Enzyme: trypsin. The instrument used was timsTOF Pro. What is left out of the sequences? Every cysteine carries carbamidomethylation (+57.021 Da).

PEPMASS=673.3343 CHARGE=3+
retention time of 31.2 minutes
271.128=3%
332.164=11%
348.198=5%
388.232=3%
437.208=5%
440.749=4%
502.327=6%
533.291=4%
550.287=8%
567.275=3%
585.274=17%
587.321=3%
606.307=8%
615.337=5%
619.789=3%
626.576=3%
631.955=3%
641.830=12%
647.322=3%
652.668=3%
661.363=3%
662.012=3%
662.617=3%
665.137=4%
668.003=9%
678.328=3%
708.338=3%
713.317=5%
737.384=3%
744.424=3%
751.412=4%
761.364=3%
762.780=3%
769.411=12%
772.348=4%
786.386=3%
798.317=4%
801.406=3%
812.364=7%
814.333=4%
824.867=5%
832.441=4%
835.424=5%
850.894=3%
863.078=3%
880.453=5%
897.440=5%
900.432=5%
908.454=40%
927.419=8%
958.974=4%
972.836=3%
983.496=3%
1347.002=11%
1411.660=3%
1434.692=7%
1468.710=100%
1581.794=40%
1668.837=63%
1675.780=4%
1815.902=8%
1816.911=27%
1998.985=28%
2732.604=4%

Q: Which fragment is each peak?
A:
332.164  b3-H2O
388.232  y3
437.208  b4
440.749  y7^2+
550.287  b5
585.274  y9^2+
641.830  y10^2+
908.454  y14^2+
958.974  y15^2+
1468.710  y11
1581.794  y12
1668.837  y13
1815.902  y14

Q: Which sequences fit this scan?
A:
1) TTFSIWLCEQHNIVNR | 99%

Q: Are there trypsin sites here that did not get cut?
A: None present.

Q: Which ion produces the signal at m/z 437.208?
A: m/z 437.208 corresponds to b4, i.e. the first 4 residues (TTFS), charge 1+.

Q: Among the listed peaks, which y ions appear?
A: y3, y7, y9, y10, y11, y12, y13, y14 and y15.

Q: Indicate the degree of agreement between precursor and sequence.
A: Calculated m/z 673.3353 implies an error of -1.4 ppm.